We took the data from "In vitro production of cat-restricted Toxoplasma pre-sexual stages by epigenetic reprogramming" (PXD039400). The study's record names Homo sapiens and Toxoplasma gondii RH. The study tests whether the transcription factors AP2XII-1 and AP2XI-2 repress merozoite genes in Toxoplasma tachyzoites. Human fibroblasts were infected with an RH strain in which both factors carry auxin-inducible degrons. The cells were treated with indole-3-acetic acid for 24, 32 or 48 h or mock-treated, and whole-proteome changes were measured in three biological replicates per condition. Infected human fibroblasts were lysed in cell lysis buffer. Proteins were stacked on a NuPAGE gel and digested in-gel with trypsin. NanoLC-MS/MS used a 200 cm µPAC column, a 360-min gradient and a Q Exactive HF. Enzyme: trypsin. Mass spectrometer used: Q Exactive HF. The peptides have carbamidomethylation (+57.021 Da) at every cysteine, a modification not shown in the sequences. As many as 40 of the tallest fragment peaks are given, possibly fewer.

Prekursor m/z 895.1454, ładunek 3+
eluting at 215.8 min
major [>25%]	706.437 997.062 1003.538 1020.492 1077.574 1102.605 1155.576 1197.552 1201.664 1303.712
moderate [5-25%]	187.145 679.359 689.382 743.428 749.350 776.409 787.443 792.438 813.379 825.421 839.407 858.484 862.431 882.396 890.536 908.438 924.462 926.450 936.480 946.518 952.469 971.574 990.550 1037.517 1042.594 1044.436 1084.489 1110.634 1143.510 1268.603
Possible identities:
* TIGTSACPPYHLAIVVGGLSAEQTLK | very likely, 90%
PTMs: only the fixed ones
Formula: C119H195N31O37S
Monoisotopic mass: 2682.4051 Da
Matched intensity: 37%
Observed mass: 2682.414 Da
Order not fixed by the main ion series: T1-C7, P8-I14, G18-L19, A21-K26
Annotation: 689.382: y6, 776.409: y7, 946.518: y9, 1003.538: y10, 1102.605: y11, 1201.664: y12, 997.062: y19++, 187.145: a2